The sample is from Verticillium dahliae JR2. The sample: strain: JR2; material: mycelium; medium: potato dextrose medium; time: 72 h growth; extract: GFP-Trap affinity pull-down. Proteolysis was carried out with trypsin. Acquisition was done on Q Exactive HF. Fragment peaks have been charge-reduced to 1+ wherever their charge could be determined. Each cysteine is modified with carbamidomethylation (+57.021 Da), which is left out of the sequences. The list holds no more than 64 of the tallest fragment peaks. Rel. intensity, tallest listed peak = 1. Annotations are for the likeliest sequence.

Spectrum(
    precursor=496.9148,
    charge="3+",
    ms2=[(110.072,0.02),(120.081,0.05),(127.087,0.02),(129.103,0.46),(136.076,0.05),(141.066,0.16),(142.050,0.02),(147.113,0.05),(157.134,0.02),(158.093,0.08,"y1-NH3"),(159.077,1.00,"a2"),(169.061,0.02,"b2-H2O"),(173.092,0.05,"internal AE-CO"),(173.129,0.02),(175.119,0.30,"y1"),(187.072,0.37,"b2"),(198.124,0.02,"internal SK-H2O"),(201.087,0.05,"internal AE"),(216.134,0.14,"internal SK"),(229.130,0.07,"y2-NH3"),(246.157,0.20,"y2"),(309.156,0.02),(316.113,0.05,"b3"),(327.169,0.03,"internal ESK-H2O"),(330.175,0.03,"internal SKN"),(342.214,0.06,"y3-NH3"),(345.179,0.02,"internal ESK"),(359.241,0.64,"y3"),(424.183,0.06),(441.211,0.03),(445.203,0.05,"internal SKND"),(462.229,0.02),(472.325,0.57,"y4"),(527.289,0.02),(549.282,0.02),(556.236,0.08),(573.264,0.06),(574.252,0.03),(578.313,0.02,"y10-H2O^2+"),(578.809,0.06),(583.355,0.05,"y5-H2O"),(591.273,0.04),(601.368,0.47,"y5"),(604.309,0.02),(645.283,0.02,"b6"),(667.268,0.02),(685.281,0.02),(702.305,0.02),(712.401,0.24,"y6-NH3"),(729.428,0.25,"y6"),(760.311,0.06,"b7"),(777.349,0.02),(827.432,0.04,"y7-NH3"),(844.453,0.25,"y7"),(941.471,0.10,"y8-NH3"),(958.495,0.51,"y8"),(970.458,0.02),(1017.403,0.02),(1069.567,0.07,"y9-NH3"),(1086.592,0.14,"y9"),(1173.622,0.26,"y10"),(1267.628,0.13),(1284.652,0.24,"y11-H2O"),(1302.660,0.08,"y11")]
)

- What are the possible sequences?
  DAESKNDQEILAR [99%]

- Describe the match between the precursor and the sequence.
  Calculated m/z: 496.9145; error: +0.7 ppm.

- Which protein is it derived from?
  Biotin carboxylase (BJF96_g3229, A0AA44WMY0), residues 1258 to 1270 (not unique: other genes encoding it, 1).